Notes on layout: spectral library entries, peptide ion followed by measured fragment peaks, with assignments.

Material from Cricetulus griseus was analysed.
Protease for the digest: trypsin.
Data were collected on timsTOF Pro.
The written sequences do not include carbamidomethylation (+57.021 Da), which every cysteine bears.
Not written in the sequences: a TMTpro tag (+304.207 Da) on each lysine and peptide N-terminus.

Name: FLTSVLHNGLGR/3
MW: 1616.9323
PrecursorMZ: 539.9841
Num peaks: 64
110.0710 999 imm. H
120.0810 422 imm. F
136.0800 109
144.0790 76
157.0920 66
173.1490 75
192.1100 57
217.0840 97
229.1000 73
231.1290 97
237.0920 90
251.1240 31
253.2450 597
255.2500 982
259.2640 855
261.2700 849
265.2840 888
285.1340 144
305.2150 108 whole tag
311.2060 73
315.1780 150
325.0870 70
343.1700 93
349.1170 38
355.2050 56
356.1760 31
378.2240 28
379.2200 36
388.2830 36
390.2940 70
402.2440 45 y(4)
406.1950 26
413.1680 56
418.2150 51
418.3080 42
451.2980 35
475.3220 46
493.7980 25
498.2600 32
516.2880 143 y(5)
518.3100 25
531.3860 102
551.3100 25
618.3070 41
624.3300 28
626.4150 45
648.4010 36 b(3)-H2O
653.3470 46 y(6)
667.4160 61
725.4520 32 a(4)
735.4300 32 b(4)-H2O
749.4000 32 y(7)-NH3
753.4340 82 b(4)
766.4480 52
790.4690 64
837.5880 56
866.5010 32
903.5600 64
934.4790 29
952.5300 42 y(9)
990.5570 25
1053.5710 48 y(10)
1091.7400 34
1292.7860 36
Probability: 0.99